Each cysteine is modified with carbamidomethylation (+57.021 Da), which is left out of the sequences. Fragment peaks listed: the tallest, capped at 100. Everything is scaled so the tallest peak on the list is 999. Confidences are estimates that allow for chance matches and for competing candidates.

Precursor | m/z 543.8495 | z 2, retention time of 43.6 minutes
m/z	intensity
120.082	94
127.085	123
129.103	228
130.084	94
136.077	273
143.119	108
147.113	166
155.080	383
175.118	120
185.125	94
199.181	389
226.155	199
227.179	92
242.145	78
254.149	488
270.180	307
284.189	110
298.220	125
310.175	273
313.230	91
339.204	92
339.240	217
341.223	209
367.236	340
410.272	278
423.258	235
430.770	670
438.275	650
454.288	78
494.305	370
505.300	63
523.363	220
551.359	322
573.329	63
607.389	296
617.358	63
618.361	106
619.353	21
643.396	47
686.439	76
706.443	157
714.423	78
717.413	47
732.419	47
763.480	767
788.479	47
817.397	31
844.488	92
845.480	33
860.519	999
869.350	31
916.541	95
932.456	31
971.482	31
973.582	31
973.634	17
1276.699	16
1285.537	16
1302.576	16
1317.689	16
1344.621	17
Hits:
* LLPGVLALYK, probability 0.99
Theoretical neutral mass: 1085.6849 Da; Bond coverage: 9 of 9; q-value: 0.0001; Taxon: Oryctolagus cuniculus; Neutral mass: 1085.684 Da; Stretches of unproven order: none
Ion assignments: [(147.113, "y1"), (310.175, "y2"), (423.258, "y3"), (494.305, "y4"), (607.389, "y5"), (706.443, "y6"), (763.480, "y7"), (860.519, "y8"), (430.770, "y8²⁺"), (973.634, "y9"), (227.179, "b2"), (129.103, "y1-H2O"), (130.084, "y1-NH3"), (199.181, "a2"), (341.223, "int GVLA"), (367.236, "int LPGV"), (438.275, "int PGVLA"), (551.359, "int PGVLAL"), (136.077, "imm(Y)")]

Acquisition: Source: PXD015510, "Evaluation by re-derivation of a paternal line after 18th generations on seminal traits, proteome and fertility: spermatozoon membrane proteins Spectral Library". The sample was prepared from Oryctolagus cuniculus cuniculus. Experimental condition: strain: paternal line R; material: spermatozoa. Protease for the digest: trypsin. For these measurements the instrument was TripleTOF 5600.